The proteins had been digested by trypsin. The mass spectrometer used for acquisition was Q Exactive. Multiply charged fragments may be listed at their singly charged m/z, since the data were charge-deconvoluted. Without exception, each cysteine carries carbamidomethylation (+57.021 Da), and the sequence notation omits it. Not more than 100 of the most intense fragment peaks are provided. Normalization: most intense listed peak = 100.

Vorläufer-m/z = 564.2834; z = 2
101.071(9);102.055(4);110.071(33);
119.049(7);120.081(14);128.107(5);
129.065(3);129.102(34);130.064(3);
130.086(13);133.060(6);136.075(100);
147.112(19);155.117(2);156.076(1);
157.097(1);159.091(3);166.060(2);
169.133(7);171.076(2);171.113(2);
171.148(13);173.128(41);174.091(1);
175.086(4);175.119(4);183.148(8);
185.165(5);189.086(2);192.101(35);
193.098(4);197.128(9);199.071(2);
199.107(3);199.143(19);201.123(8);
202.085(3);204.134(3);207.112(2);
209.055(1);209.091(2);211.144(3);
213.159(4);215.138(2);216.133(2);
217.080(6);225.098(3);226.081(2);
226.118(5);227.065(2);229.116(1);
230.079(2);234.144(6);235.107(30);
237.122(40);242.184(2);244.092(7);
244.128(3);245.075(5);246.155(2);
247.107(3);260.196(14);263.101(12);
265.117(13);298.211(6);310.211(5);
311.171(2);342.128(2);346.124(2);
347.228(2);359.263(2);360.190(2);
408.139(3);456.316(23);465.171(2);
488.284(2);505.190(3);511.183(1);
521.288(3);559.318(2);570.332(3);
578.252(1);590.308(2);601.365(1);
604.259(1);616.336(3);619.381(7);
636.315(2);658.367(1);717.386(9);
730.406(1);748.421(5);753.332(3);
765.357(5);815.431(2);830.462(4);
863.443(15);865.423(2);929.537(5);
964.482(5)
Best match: YTDEYPVLK (firm, 99%)
Modified residues: none
Elemental formula: C53H78N10O17
Calculated mass: 1126.5546 Da
Mass error: -2.1 ppm
Explained intensity: 41%
Cleavages seen: 7 of 8
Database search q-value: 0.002
Measured neutral mass: 1126.552 Da
Stretches of unproven order: Y1-T2
Ion assignments:
mz,ion
136.075,immonium Y
237.122,a2
129.102,y1-H2O
456.316,y4
147.112,y1
863.443,y7
260.196,y2
265.117,b2
130.086,y1-NH3
619.381,y5
310.211,PVL internal
748.421,y6
102.055,immonium E
408.139,DEY internal
505.190,DEYP internal
247.107,b2-H2O
242.184,y2-H2O
360.190,YPV internal
359.263,y3
346.124,TDE internal
730.406,y6-H2O